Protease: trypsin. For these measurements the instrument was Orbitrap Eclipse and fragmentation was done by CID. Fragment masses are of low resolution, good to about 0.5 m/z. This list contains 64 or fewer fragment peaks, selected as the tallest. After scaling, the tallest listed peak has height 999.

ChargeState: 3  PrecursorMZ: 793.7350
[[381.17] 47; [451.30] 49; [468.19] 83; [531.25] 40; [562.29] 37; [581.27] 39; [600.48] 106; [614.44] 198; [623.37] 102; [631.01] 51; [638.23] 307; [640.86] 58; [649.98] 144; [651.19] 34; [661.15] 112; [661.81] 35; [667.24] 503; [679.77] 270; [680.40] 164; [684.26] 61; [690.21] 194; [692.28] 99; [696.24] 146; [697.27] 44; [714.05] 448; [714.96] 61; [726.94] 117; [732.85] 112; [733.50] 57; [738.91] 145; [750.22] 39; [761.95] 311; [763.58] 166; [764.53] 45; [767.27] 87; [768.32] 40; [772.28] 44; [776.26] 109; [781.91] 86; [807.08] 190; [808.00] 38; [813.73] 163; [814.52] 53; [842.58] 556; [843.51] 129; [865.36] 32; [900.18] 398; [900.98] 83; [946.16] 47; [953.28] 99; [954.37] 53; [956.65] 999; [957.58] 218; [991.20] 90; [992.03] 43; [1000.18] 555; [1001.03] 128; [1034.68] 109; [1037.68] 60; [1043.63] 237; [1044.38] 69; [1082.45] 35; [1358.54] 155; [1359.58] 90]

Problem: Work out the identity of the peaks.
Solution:
381.17: y3+ +SQF
468.19: y4+ +S
581.27: y5+ +L
696.24: y6+ +D
767.27: y7+ +A
614.44: b9++
649.98: b10++ +A
714.05: b11++ +Q
807.08: b12++ +W
842.58: b13++ +A
900.18: b14++ +D
956.65: b15++ +L
1000.18: b16++ +S
1043.63: b17++ +S
451.30: y4-NH3+
640.86: b10-H2O++
991.20: b16-H2O++
1034.68: b17-H2O++
953.28: y17++ or y8+
697.27: y6+ 13C
768.32: y7+ 13C

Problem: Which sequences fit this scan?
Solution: [TMTpro]-AVTLHDQGTAQWADLSSQF (confidence 99%)

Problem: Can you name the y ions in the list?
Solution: y3, y4, y5, y6 and y7.

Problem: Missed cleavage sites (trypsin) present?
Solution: Missed cleavages: none.

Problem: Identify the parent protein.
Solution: Ubiquitin-like modifier-activating enzyme 1 (UBA1, P22314), residues 98 to 116.